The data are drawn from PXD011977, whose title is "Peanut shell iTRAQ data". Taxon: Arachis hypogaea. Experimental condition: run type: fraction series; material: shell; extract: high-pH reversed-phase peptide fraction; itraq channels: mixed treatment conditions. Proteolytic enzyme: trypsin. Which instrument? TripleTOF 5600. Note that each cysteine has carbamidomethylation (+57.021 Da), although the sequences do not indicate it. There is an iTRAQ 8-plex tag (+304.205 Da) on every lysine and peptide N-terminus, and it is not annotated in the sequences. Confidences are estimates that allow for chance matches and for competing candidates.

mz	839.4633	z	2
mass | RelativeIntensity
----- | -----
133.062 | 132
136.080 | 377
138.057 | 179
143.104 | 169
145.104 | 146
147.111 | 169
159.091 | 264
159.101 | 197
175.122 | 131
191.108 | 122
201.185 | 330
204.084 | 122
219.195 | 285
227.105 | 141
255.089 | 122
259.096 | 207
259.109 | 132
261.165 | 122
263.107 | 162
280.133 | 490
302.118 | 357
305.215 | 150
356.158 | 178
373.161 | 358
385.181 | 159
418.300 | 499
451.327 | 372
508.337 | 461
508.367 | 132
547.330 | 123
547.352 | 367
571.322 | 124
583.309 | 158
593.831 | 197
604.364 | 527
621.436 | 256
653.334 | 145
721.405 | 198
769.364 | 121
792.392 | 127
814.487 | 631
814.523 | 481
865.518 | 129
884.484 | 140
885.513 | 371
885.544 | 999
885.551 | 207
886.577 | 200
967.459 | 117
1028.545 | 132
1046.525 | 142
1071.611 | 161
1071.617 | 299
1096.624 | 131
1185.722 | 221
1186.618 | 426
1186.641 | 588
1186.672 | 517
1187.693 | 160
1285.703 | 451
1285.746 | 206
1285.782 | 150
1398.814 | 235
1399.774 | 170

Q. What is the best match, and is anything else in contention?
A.
1. LEGPIAWDVLFN, very high

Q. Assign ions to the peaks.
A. 133.062 [y1], 159.091 [W immonium], 263.107 [y2-NH3], 280.133 [y2], 305.215 [cleaved tag], 418.300 [b1], 547.330 [b2], 604.364 [b3], 814.487 [b5], 885.544 [b6], 1071.611 [b7], 1186.641 [b8], 1285.703 [b9], 1398.814 [b10]

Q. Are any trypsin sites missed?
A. No.

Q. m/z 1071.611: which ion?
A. You are looking at b7 at m/z 1071.611, which corresponds to the first 7 residues (LEGPIAW), charge 1+.

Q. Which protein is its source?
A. Phospholipase D (plda2, Q2HWT8), residues 409 to 420; the same sequence is also encoded elsewhere (other genes: 2).

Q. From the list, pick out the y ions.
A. y1 and y2.